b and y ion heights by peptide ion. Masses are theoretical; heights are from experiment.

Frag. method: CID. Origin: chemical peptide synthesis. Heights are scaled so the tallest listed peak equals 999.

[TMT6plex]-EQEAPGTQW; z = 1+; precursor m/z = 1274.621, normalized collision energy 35
* 359.213 ... 20 (b1)
* 487.271 ... 160 (b2)
* 588.278 ... 290 (y5)
* 616.314 ... 599 (b3)
* 659.315 ... 150 (y6)
* 687.351 ... 999 (b4)
* 784.404 ... 20 (b5)
* 841.425 ... 50 (b6)
* 916.416 ... 20 (y8)
* 942.473 ... 130 (b7)
* 1070.532 ... 220 (b8)

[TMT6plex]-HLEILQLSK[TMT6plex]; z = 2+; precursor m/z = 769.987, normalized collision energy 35
* 361.724 ... 10 (b4^2+)
* 367.229 ... 500 (b1)
* 376.276 ... 350 (y1)
* 463.308 ... 669 (y2)
* 480.313 ... 430 (b2)
* 482.295 ... 20 (b6^2+)
* 576.392 ... 619 (y3)
* 609.356 ... 999 (b3)
* 704.450 ... 659 (y4)
* 722.440 ... 749 (b4)
* 817.534 ... 829 (y5)
* 835.524 ... 579 (b5)
* 930.619 ... 719 (y6)
* 963.582 ... 589 (b6)
* 1059.661 ... 679 (y7)
* 1076.667 ... 390 (b7)
* 1163.699 ... 170 (b8)
* 1172.745 ... 779 (y8)

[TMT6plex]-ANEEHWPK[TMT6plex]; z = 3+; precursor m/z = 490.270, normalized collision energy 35
* 237.168 ... 10 (y2^2+)
* 330.208 ... 50 (y3^2+)
* 376.276 ... 60 (y1)
* 398.737 ... 20 (y4^2+)
* 405.701 ... 859 (b5^2+)
* 463.258 ... 100 (y5^2+)
* 473.328 ... 999 (y2)
* 498.740 ... 220 (b6^2+)
* 544.293 ... 100 (b3)
* 547.267 ... 30 (b7^2+)
* 659.408 ... 100 (y3)
* 673.335 ... 190 (b4)
* 810.394 ... 220 (b5)

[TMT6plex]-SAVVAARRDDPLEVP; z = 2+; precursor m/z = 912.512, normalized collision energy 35
* 388.239 ... 10 (b2)
* 442.779 ... 10 (b7^2+)
* 487.308 ... 30 (b3)
* 520.830 ... 90 (b8^2+)
* 554.318 ... 100 (y5)
* 578.343 ... 150 (b9^2+)
* 586.376 ... 100 (b4)
* 635.857 ... 999 (b10^2+)
* 657.413 ... 30 (b5)
* 669.345 ... 10 (y6)
* 684.383 ... 20 (b11^2+)
* 728.450 ... 20 (b6)
* 740.925 ... 30 (b12^2+)
* 754.415 ... 20 (y14^2+)
* 784.372 ... 20 (y7)
* 805.447 ... 320 (b13^2+)
* 854.981 ... 260 (b14^2+)
* 884.552 ... 80 (b7)
* 940.473 ... 10 (y8)
* 1040.653 ... 40 (b8)
* 1096.575 ... 10 (y9)
* 1155.680 ... 80 (b9)
* 1270.707 ... 260 (b10)

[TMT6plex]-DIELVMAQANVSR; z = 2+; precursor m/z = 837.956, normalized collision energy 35
* 262.151 ... 20 (y2)
* 345.197 ... 579 (b1)
* 361.219 ... 20 (y3)
* 458.281 ... 320 (b2)
* 475.262 ... 60 (y4)
* 546.299 ... 140 (y5)
* 674.358 ... 220 (y6)
* 700.408 ... 909 (b4)
* 745.395 ... 460 (y7)
* 799.476 ... 999 (b5)
* 876.436 ... 869 (y8)
* 930.517 ... 500 (b6)
* 975.504 ... 629 (y9)
* 1001.554 ... 330 (b7)
* 1088.588 ... 679 (y10)
* 1129.612 ... 180 (b8)
* 1200.650 ... 150 (b9)
* 1217.631 ... 539 (y11)
* 1314.693 ... 80 (b10)
* 1330.715 ... 440 (y12)
* 1413.761 ... 80 (b11)
* 1500.793 ... 100 (b12)

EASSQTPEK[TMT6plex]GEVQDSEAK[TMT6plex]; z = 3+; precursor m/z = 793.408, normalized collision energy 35
* 376.276 ... 150 (y1)
* 447.313 ... 280 (y2)
* 453.740 ... 20 (y6^2+)
* 503.210 ... 80 (b5)
* 567.796 ... 90 (y8^2+)
* 576.355 ... 180 (y3)
* 594.309 ... 30 (b9^2+)
* 596.306 ... 20 (y9^2+)
* 604.257 ... 70 (b6)
* 622.820 ... 10 (b10^2+)
* 663.387 ... 220 (y4)
* 687.341 ... 140 (b11^2+)
* 701.310 ... 40 (b7)
* 736.875 ... 150 (b12^2+)
* 774.935 ... 350 (y10^2+)
* 778.414 ... 360 (y5)
* 830.353 ... 40 (b8)
* 839.457 ... 30 (y11^2+)
* 858.418 ... 140 (b14^2+)
* 887.983 ... 999 (y12^2+)
* 901.934 ... 40 (b15^2+)
* 906.473 ... 210 (y6)
* 938.507 ... 360 (y13^2+)
* 966.455 ... 150 (b16^2+)
* 1001.974 ... 40 (b17^2+)
* 1002.536 ... 130 (y14^2+)
* 1005.541 ... 110 (y7)
* 1046.052 ... 30 (y15^2+)
* 1089.568 ... 20 (y16^2+)
* 1134.584 ... 20 (y8)
* 1187.611 ... 20 (b9)
* 1191.605 ... 70 (y9)
* 1373.675 ... 30 (b11)
* 1472.743 ... 20 (b12)

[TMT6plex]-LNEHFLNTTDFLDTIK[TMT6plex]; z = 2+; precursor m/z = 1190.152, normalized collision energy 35
* 343.254 ... 30 (b1)
* 376.276 ... 270 (y1)
* 457.297 ... 150 (b2)
* 489.360 ... 130 (y2)
* 586.340 ... 400 (b3)
* 590.407 ... 849 (y3)
* 591.334 ... 150 (y8^2+)
* 599.825 ... 10 (b8^2+)
* 650.348 ... 10 (b9^2+)
* 698.880 ... 30 (y10^2+)
* 705.434 ... 190 (y4)
* 707.862 ... 70 (b10^2+)
* 723.399 ... 430 (b4)
* 781.396 ... 90 (b11^2+)
* 818.518 ... 140 (y5)
* 837.938 ... 30 (b12^2+)
* 870.467 ... 420 (b5)
* 895.452 ... 50 (b13^2+)
* 897.485 ... 40 (y13^2+)
* 945.975 ... 90 (b14^2+)
* 962.007 ... 20 (y14^2+)
* 965.587 ... 999 (y6)
* 983.551 ... 430 (b6)
* 1002.517 ... 20 (b15^2+)
* 1019.028 ... 30 (y15^2+)
* 1080.614 ... 200 (y7)
* 1097.594 ... 270 (b7)
* 1198.642 ... 20 (b8)
* 1282.709 ... 230 (y9)
* 1299.689 ... 40 (b9)
* 1396.752 ... 410 (y10)
* 1414.716 ... 719 (b10)
* 1509.836 ... 290 (y11)
* 1561.785 ... 140 (b11)
* 1656.905 ... 250 (y12)
* 1674.869 ... 90 (b12)
* 1789.896 ... 500 (b13)
* 1793.964 ... 170 (y13)
* 1890.943 ... 60 (b14)
* 1923.006 ... 20 (y14)

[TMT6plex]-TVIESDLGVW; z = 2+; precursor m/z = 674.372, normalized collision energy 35
* 205.097 ... 182 (y1)
* 304.166 ... 91 (y2)
* 361.187 ... 91 (y3)
* 430.286 ... 91 (b2)
* 474.271 ... 91 (y4)
* 543.370 ... 272 (b3)
* 589.298 ... 91 (y5)
* 805.373 ... 45 (y7)
* 874.472 ... 136 (b6)
* 987.556 ... 272 (b7)
* 1044.578 ... 999 (b8)
* 1143.646 ... 999 (b9)

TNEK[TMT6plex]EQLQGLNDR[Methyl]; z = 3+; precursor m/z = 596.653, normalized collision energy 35
* 189.135 ... 80 (y1)
* 216.098 ... 50 (b2)
* 304.162 ... 80 (y2)
* 345.140 ... 120 (b3)
* 351.703 ... 60 (b4^2+)
* 358.688 ... 50 (y6^2+)
* 415.230 ... 120 (y7^2+)
* 416.224 ... 100 (b5^2+)
* 418.204 ... 180 (y3)
* 479.259 ... 50 (y8^2+)
* 480.253 ... 310 (b6^2+)
* 531.289 ... 140 (y4)
* 536.795 ... 330 (b7^2+)
* 543.781 ... 40 (y9^2+)
* 588.310 ... 999 (y5)
* 629.335 ... 70 (b9^2+)
* 685.878 ... 80 (b10^2+)
* 702.398 ... 100 (b4)
* 716.369 ... 759 (y6)
* 722.409 ... 220 (y10^2+)
* 742.899 ... 50 (b11^2+)
* 786.931 ... 220 (y11^2+)
* 800.412 ... 110 (b12^2+)
* 829.453 ... 460 (y7)
* 831.441 ... 150 (b5)
* 843.952 ... 10 (y12^2+)
* 957.511 ... 70 (y8)
* 959.500 ... 90 (b6)
* 1072.584 ... 60 (b7)
* 1086.554 ... 20 (y9)

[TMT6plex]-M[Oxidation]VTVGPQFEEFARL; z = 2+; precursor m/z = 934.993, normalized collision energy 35
* 359.240 ... 76 (y3)
* 377.206 ... 89 (b1)
* 456.235 ... 13 (y7^2+)
* 476.274 ... 89 (b2)
* 506.309 ... 190 (y4)
* 568.790 ... 38 (y9^2+)
* 577.322 ... 164 (b3)
* 635.351 ... 266 (y5)
* 646.835 ... 25 (y11^2+)
* 676.390 ... 253 (b4)
* 733.412 ... 228 (b5)
* 746.893 ... 51 (y13^2+)
* 764.394 ... 114 (y6)
* 830.464 ... 38 (b6)
* 869.445 ... 392 (b13^2+)
* 911.462 ... 114 (y7)
* 958.523 ... 63 (b7)
* 1105.591 ... 38 (b8)
* 1136.573 ... 341 (y9)
* 1193.595 ... 999 (y10)
* 1234.634 ... 139 (b9)
* 1292.663 ... 291 (y11)
* 1363.677 ... 114 (b10)
* 1393.711 ... 417 (y12)
* 1492.779 ... 253 (y13)
* 1510.745 ... 25 (b11)